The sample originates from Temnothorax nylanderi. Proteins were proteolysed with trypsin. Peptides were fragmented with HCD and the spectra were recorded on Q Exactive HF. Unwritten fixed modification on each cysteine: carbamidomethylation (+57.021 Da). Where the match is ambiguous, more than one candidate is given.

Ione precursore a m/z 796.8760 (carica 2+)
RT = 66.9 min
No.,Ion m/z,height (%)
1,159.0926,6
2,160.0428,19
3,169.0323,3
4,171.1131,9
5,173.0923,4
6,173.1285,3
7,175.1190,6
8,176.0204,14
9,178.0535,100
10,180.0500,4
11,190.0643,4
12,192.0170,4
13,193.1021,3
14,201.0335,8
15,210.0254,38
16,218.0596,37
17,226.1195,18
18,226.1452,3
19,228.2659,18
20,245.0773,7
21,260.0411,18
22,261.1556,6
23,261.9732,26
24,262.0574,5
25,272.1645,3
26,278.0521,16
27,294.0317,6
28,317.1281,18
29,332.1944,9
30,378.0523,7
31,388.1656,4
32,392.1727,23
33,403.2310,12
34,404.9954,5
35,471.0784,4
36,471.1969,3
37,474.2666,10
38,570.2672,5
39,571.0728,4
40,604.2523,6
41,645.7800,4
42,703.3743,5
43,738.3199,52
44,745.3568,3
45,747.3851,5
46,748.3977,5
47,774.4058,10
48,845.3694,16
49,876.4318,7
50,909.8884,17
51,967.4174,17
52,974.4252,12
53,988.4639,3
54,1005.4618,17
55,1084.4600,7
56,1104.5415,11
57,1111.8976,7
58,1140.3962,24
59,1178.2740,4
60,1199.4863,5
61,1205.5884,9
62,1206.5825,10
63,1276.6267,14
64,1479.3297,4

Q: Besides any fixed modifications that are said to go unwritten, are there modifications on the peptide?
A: Nope.

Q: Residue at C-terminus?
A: Lysine, symbol K.

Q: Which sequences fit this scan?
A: {"GCVATVEECLAAANK": "99%"}

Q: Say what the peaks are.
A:
a2: 190.0643
b2: 218.0596
y2: 261.1556
b3: 317.1281
y3: 332.1944
b4: 388.1656
y4: 403.2310
b5-H2O: 471.1969
y5: 474.2666
b6-H2O: 570.2672
y7: 747.3851
y8: 876.4318
y9: 1005.4618
y10: 1104.5415
y11: 1205.5884
y11 M+1: 1206.5825
y12: 1276.6267

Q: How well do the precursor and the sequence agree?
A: Error +2.5 ppm vs. calculated m/z 796.8740.